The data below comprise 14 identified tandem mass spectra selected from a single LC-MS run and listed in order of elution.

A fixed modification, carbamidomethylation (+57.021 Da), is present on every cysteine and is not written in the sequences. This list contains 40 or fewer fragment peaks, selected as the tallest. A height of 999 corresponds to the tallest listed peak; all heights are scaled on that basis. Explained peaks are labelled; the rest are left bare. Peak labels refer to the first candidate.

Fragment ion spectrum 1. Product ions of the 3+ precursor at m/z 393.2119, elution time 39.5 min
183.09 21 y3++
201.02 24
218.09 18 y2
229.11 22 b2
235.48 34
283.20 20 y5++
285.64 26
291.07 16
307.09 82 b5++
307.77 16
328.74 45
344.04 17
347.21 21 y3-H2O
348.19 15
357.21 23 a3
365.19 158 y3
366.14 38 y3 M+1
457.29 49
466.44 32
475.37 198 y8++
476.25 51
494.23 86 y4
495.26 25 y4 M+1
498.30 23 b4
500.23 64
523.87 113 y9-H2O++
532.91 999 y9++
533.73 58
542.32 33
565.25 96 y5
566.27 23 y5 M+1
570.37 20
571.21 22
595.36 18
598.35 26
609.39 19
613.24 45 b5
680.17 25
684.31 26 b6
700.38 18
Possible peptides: {"LDRLDAEFAK": "high"}

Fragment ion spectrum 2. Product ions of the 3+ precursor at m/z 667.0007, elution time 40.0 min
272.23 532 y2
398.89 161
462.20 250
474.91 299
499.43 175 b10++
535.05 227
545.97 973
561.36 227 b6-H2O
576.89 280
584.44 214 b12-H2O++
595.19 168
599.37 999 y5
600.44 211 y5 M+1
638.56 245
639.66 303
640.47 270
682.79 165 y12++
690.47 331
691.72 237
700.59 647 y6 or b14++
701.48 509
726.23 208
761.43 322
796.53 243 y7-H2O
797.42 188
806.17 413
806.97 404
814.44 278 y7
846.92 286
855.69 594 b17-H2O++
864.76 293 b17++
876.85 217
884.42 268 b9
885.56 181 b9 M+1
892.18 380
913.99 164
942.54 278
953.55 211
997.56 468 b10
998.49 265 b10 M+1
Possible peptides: {"VVDGHAGTFISTNTPTEPR": "fairly high"}
Taxon: Trypanosoma cruzi

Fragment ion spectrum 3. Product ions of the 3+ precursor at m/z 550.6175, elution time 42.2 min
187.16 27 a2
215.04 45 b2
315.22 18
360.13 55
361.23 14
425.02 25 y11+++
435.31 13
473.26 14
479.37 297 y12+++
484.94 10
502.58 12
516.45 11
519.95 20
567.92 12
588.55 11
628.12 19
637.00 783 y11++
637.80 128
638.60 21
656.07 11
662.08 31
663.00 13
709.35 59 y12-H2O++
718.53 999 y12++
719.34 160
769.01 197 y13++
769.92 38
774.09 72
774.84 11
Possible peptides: {"ITYPEDVEVSVKDR": "fairly high"}
Taxon: Trypanosoma cruzi

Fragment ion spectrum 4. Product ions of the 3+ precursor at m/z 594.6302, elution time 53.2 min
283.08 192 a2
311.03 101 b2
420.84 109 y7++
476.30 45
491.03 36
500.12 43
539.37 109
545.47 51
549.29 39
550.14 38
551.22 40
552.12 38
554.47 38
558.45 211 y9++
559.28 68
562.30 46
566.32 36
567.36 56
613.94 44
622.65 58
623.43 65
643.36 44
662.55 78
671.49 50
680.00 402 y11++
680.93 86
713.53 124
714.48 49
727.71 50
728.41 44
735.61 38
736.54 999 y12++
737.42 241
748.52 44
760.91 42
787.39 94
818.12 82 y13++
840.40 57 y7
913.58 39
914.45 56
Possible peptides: {"FYLNEFQPNHFVAR": "fairly high"}
Taxon: Trypanosoma cruzi

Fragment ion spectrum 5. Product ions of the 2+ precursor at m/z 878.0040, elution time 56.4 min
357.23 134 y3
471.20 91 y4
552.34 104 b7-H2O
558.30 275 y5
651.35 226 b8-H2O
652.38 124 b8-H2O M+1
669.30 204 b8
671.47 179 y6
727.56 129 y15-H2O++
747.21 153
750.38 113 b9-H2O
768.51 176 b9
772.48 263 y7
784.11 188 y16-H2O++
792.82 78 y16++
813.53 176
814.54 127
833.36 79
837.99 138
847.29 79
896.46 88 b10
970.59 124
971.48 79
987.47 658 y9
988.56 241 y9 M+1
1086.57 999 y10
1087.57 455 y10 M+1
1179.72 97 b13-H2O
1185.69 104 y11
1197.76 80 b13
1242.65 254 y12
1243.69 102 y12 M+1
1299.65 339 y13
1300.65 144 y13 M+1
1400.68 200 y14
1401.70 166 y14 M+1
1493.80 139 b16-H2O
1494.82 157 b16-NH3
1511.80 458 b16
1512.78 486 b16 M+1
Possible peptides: {"VALATGGVVQSTLSNIPK": "high"}
Taxon: Trypanosoma cruzi

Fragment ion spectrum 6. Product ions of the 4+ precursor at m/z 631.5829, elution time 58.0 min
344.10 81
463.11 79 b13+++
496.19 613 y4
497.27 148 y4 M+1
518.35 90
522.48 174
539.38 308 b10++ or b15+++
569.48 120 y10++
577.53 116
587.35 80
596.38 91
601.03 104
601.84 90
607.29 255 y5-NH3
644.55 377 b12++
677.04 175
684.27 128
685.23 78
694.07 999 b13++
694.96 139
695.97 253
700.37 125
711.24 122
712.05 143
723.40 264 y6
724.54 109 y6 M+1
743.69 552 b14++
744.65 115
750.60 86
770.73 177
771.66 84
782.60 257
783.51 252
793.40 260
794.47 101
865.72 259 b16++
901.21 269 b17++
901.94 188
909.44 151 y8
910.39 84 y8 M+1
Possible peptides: {"GHKIENVAEVPLVVEDAVQGYEK": "high"}
Taxon: Trypanosoma cruzi

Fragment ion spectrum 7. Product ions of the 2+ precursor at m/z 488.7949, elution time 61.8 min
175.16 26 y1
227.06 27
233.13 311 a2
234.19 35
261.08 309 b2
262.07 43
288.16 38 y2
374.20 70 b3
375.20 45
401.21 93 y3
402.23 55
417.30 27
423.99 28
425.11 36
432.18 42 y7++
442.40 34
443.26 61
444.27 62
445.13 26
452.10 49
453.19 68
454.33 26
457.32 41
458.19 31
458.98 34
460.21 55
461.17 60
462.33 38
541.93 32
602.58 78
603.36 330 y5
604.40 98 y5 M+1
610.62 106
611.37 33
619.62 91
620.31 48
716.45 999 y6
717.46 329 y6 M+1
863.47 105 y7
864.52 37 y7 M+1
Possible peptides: {"IFLDSLIR": "high"}

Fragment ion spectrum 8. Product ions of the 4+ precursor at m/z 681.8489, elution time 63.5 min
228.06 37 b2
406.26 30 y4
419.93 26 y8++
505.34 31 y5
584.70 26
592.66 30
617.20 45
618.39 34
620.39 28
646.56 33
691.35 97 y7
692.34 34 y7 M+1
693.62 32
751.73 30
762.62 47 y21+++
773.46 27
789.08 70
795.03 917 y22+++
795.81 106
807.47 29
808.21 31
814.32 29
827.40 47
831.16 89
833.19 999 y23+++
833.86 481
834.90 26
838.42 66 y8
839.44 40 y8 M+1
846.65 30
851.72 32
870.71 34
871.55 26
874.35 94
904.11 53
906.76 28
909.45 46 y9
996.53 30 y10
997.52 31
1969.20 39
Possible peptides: {"NLDPSVNDEKLKEVFSAFGEVTSAK": "fairly high"}
Taxon: Trypanosoma cruzi

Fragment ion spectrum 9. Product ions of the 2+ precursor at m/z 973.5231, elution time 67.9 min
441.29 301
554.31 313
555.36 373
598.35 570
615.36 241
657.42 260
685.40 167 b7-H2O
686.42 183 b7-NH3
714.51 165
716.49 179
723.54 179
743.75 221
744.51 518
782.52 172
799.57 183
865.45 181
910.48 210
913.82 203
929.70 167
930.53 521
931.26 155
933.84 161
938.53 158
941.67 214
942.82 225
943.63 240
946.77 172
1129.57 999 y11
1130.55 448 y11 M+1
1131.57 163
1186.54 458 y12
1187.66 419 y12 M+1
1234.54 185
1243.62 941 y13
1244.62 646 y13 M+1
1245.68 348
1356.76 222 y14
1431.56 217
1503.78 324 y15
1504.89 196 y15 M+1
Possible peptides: {"GNGTIFLGGPPLVFAATGEK": "fairly high"}
Taxon: Trypanosoma cruzi

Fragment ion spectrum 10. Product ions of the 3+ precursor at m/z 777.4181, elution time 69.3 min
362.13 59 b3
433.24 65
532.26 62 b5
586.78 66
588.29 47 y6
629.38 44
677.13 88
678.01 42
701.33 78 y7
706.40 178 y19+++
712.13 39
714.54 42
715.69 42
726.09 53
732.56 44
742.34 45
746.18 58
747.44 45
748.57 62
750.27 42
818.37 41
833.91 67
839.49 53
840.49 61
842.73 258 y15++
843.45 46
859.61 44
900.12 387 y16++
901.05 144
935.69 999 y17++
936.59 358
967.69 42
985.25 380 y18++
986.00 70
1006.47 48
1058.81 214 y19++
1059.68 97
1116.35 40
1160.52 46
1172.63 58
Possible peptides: {"VDFVADQPRPLEDFIAVTGLK": "fairly high"}
Taxon: Trypanosoma cruzi

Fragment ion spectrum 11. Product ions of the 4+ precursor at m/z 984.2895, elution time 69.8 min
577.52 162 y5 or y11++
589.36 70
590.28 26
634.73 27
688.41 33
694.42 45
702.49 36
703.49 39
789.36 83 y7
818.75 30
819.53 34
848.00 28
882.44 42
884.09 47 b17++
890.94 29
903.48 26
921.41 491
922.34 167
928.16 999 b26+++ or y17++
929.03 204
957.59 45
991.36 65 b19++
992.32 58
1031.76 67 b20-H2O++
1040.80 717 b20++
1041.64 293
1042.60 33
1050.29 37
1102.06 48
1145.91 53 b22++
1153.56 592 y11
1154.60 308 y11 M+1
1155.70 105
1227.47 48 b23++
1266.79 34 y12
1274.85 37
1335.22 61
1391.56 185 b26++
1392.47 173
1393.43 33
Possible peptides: {"HPLVVPYVPVVGGHSDITIVPLYSQIPGPLPDESTLK": "fairly high"}
Taxon: Trypanosoma cruzi

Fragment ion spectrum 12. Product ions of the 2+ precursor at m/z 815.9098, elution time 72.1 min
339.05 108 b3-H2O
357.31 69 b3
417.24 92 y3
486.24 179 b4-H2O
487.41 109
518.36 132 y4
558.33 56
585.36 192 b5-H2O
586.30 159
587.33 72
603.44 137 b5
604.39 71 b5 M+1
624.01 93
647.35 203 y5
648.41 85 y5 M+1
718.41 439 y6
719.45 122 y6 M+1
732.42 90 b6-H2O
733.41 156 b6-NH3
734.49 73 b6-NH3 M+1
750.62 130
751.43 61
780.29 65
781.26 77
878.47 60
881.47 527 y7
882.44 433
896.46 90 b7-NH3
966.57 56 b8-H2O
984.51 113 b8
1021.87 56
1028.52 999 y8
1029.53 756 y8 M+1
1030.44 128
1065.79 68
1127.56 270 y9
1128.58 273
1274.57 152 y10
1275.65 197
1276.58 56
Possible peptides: {"ENIFVFYAETLER": "high"}
Taxon: Trypanosoma cruzi

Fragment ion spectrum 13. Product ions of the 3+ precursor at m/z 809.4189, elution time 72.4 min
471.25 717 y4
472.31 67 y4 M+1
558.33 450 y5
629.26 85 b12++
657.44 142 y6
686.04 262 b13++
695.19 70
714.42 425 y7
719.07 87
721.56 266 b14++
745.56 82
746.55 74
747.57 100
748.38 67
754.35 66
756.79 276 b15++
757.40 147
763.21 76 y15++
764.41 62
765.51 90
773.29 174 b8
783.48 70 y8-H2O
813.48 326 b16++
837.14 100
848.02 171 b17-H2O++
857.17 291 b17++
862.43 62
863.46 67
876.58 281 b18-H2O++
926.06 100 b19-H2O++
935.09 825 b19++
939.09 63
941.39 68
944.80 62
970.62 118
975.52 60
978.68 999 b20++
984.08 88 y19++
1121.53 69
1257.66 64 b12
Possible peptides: {"ATGETPSEEELILAALSGVSPAQR": "fairly high"}
Taxon: Trypanosoma cruzi

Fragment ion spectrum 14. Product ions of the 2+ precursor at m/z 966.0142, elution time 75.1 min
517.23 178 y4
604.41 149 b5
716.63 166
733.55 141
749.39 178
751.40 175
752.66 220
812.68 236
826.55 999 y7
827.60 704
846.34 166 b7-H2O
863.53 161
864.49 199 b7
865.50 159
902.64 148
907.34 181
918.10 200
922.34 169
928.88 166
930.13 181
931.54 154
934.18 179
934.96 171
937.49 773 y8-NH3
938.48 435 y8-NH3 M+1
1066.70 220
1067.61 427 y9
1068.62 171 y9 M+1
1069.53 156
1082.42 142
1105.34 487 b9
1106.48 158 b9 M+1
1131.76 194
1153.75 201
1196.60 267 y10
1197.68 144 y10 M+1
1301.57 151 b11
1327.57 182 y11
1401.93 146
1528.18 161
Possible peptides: {"ILDDFMELQPVIQELK": "fairly high"}
Taxon: Trypanosoma cruzi

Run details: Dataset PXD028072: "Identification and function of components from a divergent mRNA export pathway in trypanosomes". The biological source of the sample is Trypanosoma cruzi Dm28c. Experimental condition: strain: Dm28c; genotype: wild type. The protein sample was treated with trypsin for digestion. MS used: LTQ Orbitrap XL ETD. The fragment scans are low resolution (about ±0.5 m/z).